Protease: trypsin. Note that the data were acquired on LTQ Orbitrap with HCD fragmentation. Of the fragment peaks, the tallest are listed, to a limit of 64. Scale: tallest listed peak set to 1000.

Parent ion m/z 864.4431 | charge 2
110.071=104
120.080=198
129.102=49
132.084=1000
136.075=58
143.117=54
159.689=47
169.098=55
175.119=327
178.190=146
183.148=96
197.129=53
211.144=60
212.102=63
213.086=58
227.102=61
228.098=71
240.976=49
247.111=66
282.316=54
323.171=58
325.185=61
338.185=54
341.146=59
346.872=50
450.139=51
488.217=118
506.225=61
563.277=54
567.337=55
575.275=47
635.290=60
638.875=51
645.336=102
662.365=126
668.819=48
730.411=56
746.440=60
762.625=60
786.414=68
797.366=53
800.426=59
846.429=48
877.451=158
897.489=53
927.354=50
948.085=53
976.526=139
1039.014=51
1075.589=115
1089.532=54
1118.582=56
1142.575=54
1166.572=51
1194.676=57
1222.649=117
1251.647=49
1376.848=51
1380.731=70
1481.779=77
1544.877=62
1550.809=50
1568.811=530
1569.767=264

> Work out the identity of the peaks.
a1 = 132.084; y14 = 1568.811; y1 = 175.119; imm(F) = 120.080; y7 = 877.451; y8 = 976.526; y5 = 662.365; b5-H2O = 488.217; y10 = 1222.649; y9 = 1075.589; y5-NH3 = 645.336; int PL-CO = 183.148; y13 = 1481.779; y12 = 1380.731; b2 = 247.111; b5 = 506.225; int PL = 211.144; b6-H2O = 635.290; imm(Y) = 136.075; y2 = 338.185; y14-H2O = 1550.809

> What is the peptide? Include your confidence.
(me2)-MSTGTFVVSQPLNYR [0.90]

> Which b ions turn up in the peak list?
b2 and b5.

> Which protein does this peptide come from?
4-trimethylaminobutyraldehyde dehydrogenase (Aldh9a1, Q9JLJ2), residues 1 to 15.